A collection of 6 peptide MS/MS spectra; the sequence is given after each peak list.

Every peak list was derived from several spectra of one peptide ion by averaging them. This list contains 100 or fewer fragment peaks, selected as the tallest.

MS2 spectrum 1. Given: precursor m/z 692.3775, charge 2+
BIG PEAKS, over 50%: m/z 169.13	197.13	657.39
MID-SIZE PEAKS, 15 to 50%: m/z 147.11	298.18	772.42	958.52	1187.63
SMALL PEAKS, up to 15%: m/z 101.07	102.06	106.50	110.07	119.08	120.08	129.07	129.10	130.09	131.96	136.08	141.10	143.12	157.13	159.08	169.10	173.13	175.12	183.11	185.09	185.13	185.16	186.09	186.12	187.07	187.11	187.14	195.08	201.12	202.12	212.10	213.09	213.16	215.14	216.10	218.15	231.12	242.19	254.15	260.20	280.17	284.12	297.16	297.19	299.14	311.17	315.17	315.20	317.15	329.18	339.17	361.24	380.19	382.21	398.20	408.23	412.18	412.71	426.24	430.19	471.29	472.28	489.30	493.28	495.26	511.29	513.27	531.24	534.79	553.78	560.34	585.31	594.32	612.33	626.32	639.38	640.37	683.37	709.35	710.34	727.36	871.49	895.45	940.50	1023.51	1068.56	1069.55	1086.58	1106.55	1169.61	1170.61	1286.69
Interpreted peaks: {"147.11": "y1", "260.20": "y2", "361.24": "y3", "489.30": "y4", "560.34": "y5", "657.39": "y6", "772.42": "y7", "871.49": "y8", "958.52": "y9", "1086.58": "y10", "1187.63": "y11", "1286.69": "y12", "197.13": "b2", "298.18": "b3", "426.24": "b4", "612.33": "b6", "727.36": "b7", "895.45": "b9", "1023.51": "b10", "129.10": "y1-H2O", "130.09": "y1-NH3", "242.19": "y2-H2O", "471.29": "y4-H2O", "472.28": "y4-NH3", "639.38": "y6-H2O", "940.50": "y9-H2O", "1068.56": "y10-H2O", "1069.55": "y10-NH3", "534.79": "y10-H2O++", "1169.61": "y11-H2O", "585.31": "y11-H2O++", "280.17": "b3-H2O", "408.23": "b4-H2O", "709.35": "b7-H2O", "1106.55": "b11-H2O", "169.13": "a2", "683.37": "precursor-H2O++", "141.10": "int PA-CO", "169.10": "int PA", "173.13": "int VT-CO", "183.11": "int VT-H2O", "185.09": "int DP-CO", "187.11": "int SV", "187.14": "int TL-CO", "201.12": "int VT", "213.09": "int DP", "215.14": "int TL", "216.10": "int QS", "284.12": "int DPA", "297.16": "int PAQ", "299.14": "int TQS-H2O", "311.17": "int VTQ-H2O", "315.17": "int QSV", "317.15": "int TQS", "329.18": "int VTQ", "398.20": "int PAQT", "412.18": "int DPAQ", "430.19": "int QSVD", "511.29": "int PAQTL", "101.07": "immonium Q", "710.34": "b7-H2O iso1", "1170.61": "y11-H2O iso1"}
Top hit: PVTQSVDPAQTLK, probability 0.99

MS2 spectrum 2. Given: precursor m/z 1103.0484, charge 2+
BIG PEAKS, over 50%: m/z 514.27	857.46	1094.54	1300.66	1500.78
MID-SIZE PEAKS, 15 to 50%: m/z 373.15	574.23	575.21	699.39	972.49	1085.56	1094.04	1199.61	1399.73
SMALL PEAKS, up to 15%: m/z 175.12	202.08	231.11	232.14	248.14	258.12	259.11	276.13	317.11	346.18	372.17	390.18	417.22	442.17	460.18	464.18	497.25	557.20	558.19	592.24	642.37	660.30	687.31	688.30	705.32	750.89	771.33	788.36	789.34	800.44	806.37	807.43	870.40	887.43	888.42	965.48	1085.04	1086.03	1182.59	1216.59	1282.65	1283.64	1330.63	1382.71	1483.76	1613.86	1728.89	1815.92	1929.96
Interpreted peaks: {"175.12": "y1", "232.14": "y2", "346.18": "y3", "417.22": "y4", "514.27": "y5", "642.37": "y6", "699.39": "y7", "800.44": "y8", "857.46": "y9", "972.49": "y10", "1199.61": "y12", "1300.66": "y13", "1399.73": "y14", "1500.78": "y15", "750.89": "y15++", "1613.86": "y16", "807.43": "y16++", "1728.89": "y17", "1815.92": "y18", "1929.96": "y19", "965.48": "y19++", "276.13": "b2", "390.18": "b3", "592.24": "b5", "705.32": "b6", "806.37": "b7", "497.25": "y5-NH3", "1182.59": "y12-NH3", "1282.65": "y13-H2O", "1283.64": "y13-NH3", "1382.71": "y14-NH3", "1483.76": "y15-NH3", "258.12": "b2-H2O", "259.11": "b2-NH3", "372.17": "b3-H2O", "373.15": "b3-NH3", "460.18": "b4-NH3", "574.23": "b5-H2O", "575.21": "b5-NH3", "687.31": "b6-H2O", "688.30": "b6-NH3", "788.36": "b7-H2O", "789.34": "b7-NH3", "887.43": "b8-H2O", "888.42": "b8-NH3", "1216.59": "b11-NH3", "1330.63": "b12-H2O", "248.14": "a2", "1094.04": "precursor-H2O++", "1094.54": "precursor-NH3++", "202.08": "int NS", "317.11": "int NSD", "464.18": "int FNSD"}
Top hit: QFNSDITVTNLDGTGKPANGR, probability 0.99

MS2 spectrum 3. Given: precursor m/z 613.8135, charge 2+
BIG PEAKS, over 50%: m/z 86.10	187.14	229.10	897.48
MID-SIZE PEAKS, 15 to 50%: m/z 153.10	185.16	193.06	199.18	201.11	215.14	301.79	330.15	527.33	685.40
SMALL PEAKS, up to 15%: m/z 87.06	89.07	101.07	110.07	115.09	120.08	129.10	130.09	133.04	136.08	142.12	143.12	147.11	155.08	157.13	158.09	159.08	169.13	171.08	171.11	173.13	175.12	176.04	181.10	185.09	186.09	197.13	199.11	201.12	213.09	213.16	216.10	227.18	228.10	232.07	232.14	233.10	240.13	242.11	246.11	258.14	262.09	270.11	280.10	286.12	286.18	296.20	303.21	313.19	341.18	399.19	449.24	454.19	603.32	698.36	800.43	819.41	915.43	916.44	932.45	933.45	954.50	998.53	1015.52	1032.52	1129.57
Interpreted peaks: {"175.12": "y1", "232.14": "y2", "527.33": "y5", "685.40": "y7", "800.43": "y8", "897.48": "y9", "449.24": "y9++", "998.53": "y10", "1129.57": "y11", "229.10": "b2", "330.15": "b3", "158.09": "y1-NH3", "201.11": "a2", "270.11": "int PDG", "296.20": "int PVV"}
Top hit: PMTPDGTPVVGR, probability 0.99

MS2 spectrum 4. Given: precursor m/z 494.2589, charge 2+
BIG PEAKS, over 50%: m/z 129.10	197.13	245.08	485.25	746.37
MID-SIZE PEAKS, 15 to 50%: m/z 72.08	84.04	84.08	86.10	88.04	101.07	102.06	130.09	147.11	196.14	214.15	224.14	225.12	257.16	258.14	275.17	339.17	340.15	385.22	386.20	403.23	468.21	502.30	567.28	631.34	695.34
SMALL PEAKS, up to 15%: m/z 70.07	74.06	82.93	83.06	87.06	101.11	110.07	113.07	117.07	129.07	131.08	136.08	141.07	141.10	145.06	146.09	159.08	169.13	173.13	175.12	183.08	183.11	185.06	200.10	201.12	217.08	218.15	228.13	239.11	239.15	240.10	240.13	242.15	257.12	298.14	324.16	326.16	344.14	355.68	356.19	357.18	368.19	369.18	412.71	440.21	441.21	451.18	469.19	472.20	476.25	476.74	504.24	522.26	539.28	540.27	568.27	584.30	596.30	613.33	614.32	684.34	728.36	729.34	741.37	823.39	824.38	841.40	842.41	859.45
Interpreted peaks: {"147.11": "y1", "275.17": "y2", "403.23": "y3", "502.30": "y4", "631.34": "y5", "746.37": "y6", "859.45": "y7", "242.15": "b2", "357.18": "b3", "841.40": "b7", "129.10": "y1-H2O", "130.09": "y1-NH3", "257.16": "y2-H2O", "258.14": "y2-NH3", "385.22": "y3-H2O", "386.20": "y3-NH3", "613.33": "y5-H2O", "614.32": "y5-NH3", "728.36": "y6-H2O", "729.34": "y6-NH3", "224.14": "b2-H2O", "225.12": "b2-NH3", "339.17": "b3-H2O", "340.15": "b3-NH3", "468.21": "b4-H2O", "469.19": "b4-NH3", "567.28": "b5-H2O", "695.34": "b6-H2O", "823.39": "b7-H2O", "824.38": "b7-NH3", "101.07": "a1", "214.15": "a2", "485.25": "precursor-H2O++", "217.08": "int DE-CO", "228.13": "int VQ", "245.08": "int DE", "257.12": "int QQ", "344.14": "int DEV", "356.19": "int VQQ", "472.20": "int DEVQ", "72.08": "immonium V", "84.04": "immonium E-H2O", "84.08": "immonium K-NH3", "86.10": "immonium L/I", "88.04": "immonium D", "101.11": "immonium K", "102.06": "immonium E", "568.27": "b5-H2O iso1", "842.41": "b7 iso1"}
Top hit: QLDEVQQK, probability 0.99

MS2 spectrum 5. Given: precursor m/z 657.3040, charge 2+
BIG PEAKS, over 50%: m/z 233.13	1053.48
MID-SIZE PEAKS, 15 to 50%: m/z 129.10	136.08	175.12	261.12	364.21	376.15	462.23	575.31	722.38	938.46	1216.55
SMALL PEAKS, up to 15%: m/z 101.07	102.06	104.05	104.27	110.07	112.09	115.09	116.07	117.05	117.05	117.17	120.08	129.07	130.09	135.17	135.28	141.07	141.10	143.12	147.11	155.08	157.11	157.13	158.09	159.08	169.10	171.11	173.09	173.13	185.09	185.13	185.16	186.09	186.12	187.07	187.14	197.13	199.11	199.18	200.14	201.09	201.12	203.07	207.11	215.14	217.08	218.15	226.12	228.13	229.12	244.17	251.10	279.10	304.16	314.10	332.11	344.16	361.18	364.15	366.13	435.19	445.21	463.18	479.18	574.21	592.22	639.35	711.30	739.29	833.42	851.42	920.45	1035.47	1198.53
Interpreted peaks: {"175.12": "y1", "304.16": "y2", "361.18": "y3", "462.23": "y4", "575.31": "y5", "722.38": "y6", "851.42": "y7", "938.46": "y8", "1053.48": "y9", "1216.55": "y10", "261.12": "b2", "376.15": "b3", "463.18": "b4", "592.22": "b5", "739.29": "b6", "157.11": "y1-H2O", "158.09": "y1-NH3", "344.16": "y3-NH3", "445.21": "y4-NH3", "833.42": "y7-H2O", "920.45": "y8-H2O", "1035.47": "y9-H2O", "1198.53": "y10-H2O", "574.21": "b5-H2O", "233.13": "a2", "435.19": "a4", "711.30": "a6", "141.07": "int TG-H2O", "159.08": "int TG", "187.07": "int GE", "187.14": "int IT-CO", "197.13": "int IT-H2O", "203.07": "int DS", "215.14": "int IT", "217.08": "int SE", "251.10": "int YD-CO", "279.10": "int YD", "314.10": "int DSE-H2O", "332.11": "int DSE", "364.15": "int SEF", "366.13": "int YDS", "479.18": "int DSEF", "102.06": "immonium E", "112.09": "immonium R-NH3", "120.08": "immonium F", "136.08": "immonium Y"}
Top hit: PYDSEFITGER, probability 0.99

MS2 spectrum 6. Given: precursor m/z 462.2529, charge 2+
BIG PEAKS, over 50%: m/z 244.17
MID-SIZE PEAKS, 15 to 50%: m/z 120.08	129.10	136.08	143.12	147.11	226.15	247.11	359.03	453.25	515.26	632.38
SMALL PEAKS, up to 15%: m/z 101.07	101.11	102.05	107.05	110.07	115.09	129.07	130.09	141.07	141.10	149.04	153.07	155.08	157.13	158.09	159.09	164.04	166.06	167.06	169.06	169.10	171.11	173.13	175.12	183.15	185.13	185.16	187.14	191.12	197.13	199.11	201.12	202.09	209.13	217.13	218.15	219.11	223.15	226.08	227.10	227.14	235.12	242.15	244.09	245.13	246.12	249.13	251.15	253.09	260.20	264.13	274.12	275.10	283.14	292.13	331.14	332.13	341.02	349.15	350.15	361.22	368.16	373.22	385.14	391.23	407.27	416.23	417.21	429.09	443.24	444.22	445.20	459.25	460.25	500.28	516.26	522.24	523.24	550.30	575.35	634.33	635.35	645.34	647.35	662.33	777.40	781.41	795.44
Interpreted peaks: {"147.11": "y1", "244.17": "y2", "391.23": "y3", "575.35": "y5", "632.38": "y6", "795.44": "y7", "292.13": "b2", "349.15": "b3", "777.40": "b7", "129.10": "y1-H2O", "130.09": "y1-NH3", "226.15": "y2-H2O", "227.14": "y2-NH3", "373.22": "y3-H2O", "274.12": "b2-H2O", "275.10": "b2-NH3", "331.14": "b3-H2O", "332.13": "b3-NH3", "444.22": "b4-H2O", "445.20": "b4-NH3", "515.26": "b5-H2O", "662.33": "b6-H2O", "101.07": "a1", "264.13": "a2", "453.25": "precursor-H2O++", "143.12": "int GI-CO", "157.13": "int IA-CO", "171.11": "int GI", "185.13": "int IA", "191.12": "int AF-CO", "217.13": "int FP-CO", "219.11": "int AF", "242.15": "int GIA", "245.13": "int FP", "101.11": "immonium K", "120.08": "immonium F", "136.08": "immonium Y", "516.26": "b5-H2O iso1"}
Top hit: QYGIAFPK, probability 0.99

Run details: Species of origin: Escherichia coli. Peptides were fragmented with HCD.